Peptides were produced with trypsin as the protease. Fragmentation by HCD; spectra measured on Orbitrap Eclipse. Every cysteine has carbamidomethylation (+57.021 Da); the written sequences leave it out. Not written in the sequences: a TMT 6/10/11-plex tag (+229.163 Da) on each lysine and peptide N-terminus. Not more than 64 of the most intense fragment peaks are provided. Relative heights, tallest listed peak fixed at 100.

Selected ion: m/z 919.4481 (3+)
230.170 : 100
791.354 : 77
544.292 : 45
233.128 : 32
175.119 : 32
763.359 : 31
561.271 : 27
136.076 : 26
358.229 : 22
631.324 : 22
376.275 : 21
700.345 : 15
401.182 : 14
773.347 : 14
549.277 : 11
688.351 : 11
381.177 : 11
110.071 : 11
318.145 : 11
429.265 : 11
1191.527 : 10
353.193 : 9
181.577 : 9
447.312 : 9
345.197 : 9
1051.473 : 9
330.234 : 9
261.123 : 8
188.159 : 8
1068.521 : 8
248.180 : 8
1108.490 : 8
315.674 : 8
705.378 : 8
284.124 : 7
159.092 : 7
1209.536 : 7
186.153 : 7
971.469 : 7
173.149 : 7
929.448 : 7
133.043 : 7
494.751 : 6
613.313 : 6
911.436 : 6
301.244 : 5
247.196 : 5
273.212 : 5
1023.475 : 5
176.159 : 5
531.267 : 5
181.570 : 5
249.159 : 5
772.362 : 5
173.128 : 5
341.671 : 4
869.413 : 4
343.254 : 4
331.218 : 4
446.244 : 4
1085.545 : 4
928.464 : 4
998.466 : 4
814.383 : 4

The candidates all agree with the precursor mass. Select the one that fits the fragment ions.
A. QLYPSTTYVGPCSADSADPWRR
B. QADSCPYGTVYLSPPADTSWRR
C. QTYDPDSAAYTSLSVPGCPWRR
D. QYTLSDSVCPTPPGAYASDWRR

Option B, QADSCPYGTVYLSPPADTSWRR. Matched b and y ions: 3 for A, 14 for B, 4 for C and 3 for D.

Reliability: high
Fragment annotation: 133.043 = imm(C(cam)); 136.076 = imm(Y); 159.092 = imm(W); 175.119 = y1; 230.170 = cleaved tag; 233.128 = int(PY-CO); 261.123 = int(PY); 284.124 = int(PAD); 318.145 = int(PYG); 330.234 = a1; 331.218 = y2; 353.193 = y5++; 358.229 = b1; 381.177 = int(PPAD); 429.265 = b2; 494.751 = y8++; 531.267 = int(TSWR); 544.292 = b3; 613.313 = b4-H2O; 631.324 = b4; 688.351 = y5-NH3; 705.378 = y5; 763.359 = a5; 773.347 = b5-H2O; 791.354 = b5; 971.469 = y8-NH3; 1023.475 = a7; 1051.473 = b7; 1068.521 = y9-NH3; 1085.545 = y9; 1108.490 = b8; 1191.527 = b9-H2O; 1209.536 = b9